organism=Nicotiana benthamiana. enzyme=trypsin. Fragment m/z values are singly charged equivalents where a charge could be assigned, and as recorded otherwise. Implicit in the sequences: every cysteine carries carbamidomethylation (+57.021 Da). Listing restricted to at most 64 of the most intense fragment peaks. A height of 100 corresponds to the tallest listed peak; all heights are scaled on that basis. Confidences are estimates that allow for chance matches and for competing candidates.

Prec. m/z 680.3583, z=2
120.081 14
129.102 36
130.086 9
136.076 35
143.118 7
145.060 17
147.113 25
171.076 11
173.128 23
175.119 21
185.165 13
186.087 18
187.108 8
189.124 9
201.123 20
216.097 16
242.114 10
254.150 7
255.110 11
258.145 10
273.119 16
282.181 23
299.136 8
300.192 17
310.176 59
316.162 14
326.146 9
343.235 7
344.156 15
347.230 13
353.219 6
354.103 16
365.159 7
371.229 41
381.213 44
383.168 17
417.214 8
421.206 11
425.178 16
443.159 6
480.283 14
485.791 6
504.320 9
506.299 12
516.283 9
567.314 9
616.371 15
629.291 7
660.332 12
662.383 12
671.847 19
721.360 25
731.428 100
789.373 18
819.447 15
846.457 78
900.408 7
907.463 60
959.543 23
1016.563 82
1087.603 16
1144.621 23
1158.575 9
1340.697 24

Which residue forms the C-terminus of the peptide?
Lysine (K)

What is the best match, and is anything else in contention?
1) SGAGAGIDPSSLSIK - near certain

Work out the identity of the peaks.
y7 731.428; y10 1016.563; y8 846.457; y1-H2O 129.102; y1 147.113; internal SL-CO 173.128; y9 959.543; y12 1144.621; internal SL 201.123; p-NH3^2+ 671.847; internal GAG 186.087; b6-H2O 383.168; b2 145.060; b3 216.097; b4 273.119; y11 1087.603; y6-H2O 616.371; b5 344.156; a5 316.162; y3 347.230; b4-H2O 255.110; b5-H2O 326.146; y1-NH3 130.086; b11 900.408; b8 629.291

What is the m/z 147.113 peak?
The ion y1 gives the peak at m/z 147.113; it corresponds to the last residue (K), charge 1+.

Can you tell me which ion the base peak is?
The ion at m/z 731.428 is y7, corresponding to the last 7 residues (PSSLSIK), charge 1+.

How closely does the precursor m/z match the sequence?
Referenced to the computed m/z of 680.3594, the error is -1.6 ppm.

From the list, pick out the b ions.
b2, b3, b4, b5, b8 and b11.